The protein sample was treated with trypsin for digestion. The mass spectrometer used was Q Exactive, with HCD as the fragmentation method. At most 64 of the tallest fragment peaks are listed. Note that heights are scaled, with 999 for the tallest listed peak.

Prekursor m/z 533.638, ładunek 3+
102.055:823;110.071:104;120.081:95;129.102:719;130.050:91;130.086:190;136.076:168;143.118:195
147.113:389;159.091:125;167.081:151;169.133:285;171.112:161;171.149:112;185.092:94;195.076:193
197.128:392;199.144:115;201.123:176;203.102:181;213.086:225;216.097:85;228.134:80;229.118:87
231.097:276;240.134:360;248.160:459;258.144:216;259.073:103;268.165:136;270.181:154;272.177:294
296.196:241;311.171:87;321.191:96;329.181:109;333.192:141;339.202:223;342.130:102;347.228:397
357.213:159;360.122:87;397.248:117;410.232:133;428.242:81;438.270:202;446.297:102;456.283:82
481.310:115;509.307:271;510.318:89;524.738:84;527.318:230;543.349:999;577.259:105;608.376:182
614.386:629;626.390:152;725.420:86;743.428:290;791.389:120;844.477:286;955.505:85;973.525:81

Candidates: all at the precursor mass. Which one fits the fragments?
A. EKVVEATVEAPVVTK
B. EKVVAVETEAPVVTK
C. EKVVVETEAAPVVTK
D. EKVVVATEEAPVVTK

Option B. Per candidate, the matched b and y ions number 11 for A, 15 for B, 10 for C and 13 for D.

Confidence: firm
Interpreted peaks: 102.055: a1; 129.102: y1-H2O; 130.086: y1-NH3; 143.118: int. VA-CO; 147.113: y1; 169.133: int. PV-CO; 171.112: int. VA; 171.149: int. VV-CO; 197.128: int. PV; 199.144: int. VV; 201.123: int. VT; 203.102: int. ET-CO; 213.086: int. ET-H2O; 229.118: int. VE; 231.097: int. ET; 240.134: b2-H2O; 248.160: y2; 258.144: b2; 268.165: int. APV; 270.181: int. VVA; 272.177: y5++; 296.196: int. PVV; 339.202: b3-H2O; 347.228: y3; 357.213: b3; 438.270: b4-H2O; 446.297: y4; 456.283: b4; 509.307: b5-H2O; 527.318: b5; 543.349: y5; 608.376: b6-H2O; 614.386: y6; 626.390: b6; 725.420: y7-H2O; 743.428: y7; 844.477: y8; 955.505: y9-H2O; 973.525: y9